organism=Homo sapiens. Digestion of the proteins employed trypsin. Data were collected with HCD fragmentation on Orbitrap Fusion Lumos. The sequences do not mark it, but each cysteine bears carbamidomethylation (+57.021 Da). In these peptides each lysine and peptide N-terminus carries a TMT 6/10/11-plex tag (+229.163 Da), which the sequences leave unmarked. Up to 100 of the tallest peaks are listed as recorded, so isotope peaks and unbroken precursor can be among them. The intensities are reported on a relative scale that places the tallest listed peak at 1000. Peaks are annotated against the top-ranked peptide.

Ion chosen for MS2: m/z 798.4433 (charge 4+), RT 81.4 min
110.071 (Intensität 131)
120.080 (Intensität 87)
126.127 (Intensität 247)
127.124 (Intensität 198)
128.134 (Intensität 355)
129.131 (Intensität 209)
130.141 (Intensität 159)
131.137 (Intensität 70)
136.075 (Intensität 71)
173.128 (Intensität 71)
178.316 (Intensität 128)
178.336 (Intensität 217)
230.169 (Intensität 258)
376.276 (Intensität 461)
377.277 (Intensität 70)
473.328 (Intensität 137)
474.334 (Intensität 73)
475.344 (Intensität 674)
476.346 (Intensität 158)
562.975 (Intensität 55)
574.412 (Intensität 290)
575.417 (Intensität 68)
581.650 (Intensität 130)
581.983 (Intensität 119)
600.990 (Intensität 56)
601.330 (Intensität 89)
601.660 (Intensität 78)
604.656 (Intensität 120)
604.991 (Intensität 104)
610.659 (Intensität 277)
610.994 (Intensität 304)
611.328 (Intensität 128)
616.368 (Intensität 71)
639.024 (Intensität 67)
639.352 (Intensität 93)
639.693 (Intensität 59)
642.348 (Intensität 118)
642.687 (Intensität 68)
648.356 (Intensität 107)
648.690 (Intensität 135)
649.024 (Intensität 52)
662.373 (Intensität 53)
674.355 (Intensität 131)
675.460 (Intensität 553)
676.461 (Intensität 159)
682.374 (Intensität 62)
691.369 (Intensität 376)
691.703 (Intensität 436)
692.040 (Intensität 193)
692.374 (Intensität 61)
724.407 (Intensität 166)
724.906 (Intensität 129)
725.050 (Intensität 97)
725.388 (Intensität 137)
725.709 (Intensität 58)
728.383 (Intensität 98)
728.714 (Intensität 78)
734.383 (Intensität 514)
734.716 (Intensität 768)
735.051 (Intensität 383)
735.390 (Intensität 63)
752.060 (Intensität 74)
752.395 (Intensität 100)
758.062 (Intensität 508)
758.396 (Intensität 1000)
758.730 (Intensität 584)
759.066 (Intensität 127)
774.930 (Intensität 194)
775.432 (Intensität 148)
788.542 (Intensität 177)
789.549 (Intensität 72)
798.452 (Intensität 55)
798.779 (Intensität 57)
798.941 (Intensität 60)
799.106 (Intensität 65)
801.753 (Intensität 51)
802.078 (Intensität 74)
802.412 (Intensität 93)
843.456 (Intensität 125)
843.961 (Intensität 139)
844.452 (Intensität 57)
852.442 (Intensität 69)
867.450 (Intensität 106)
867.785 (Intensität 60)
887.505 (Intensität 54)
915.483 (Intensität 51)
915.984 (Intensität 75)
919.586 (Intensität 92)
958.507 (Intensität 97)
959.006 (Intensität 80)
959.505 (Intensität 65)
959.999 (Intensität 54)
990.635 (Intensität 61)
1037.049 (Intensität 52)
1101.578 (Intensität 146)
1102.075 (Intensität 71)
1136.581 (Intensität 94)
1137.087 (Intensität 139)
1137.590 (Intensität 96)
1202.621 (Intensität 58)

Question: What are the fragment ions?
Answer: Imm-H = 110.07; reporter ion = 126.13; reporter ion = 127.12; reporter ion = 128.13; reporter ion = 129.13; reporter ion = 130.14; reporter ion = 131.14; intact tag = 230.17; y1 = 376.28; y1+i = 377.28; y2 = 475.34; y2+i = 476.35; y3 = 574.41; y3+i = 575.42; b12³⁺ = 581.65; b12³⁺+i = 581.98; b13³⁺ = 610.66; b13³⁺+i = 610.99; b13³⁺+2i = 611.33; b7²⁺ = 616.37; b14³⁺ = 648.36; b14³⁺+i = 648.69; b14³⁺+2i = 649.02; b4 = 674.36; y4 = 675.46; y4+i = 676.46; b15³⁺ = 691.37; b15³⁺+i = 691.70; b15³⁺+2i = 692.04; b15³⁺+3i = 692.37; b9²⁺ = 724.41; b9²⁺+i = 724.91; b16³⁺ = 734.38; b16³⁺+i = 734.72; b16³⁺+2i = 735.05; b16³⁺+3i = 735.39; b17³⁺ = 758.06; b17³⁺+i = 758.40; b17³⁺+2i = 758.73; b17³⁺+3i = 759.07; b10²⁺ = 774.93; b10²⁺+i = 775.43; y5 = 788.54; y5+i = 789.55; b11²⁺ = 843.46; b11²⁺+i = 843.96; b13²⁺ = 915.48; b13²⁺+i = 915.98; y6 = 919.59; b17²⁺ = 1136.58; b17²⁺+i = 1137.09; b17²⁺+2i = 1137.59

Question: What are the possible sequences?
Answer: SIEDSIKSETHGSLEEAMLTVVK
Chance of being right: 99%

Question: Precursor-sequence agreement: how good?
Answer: Calculated m/z: 798.4426; error: +0.9 ppm.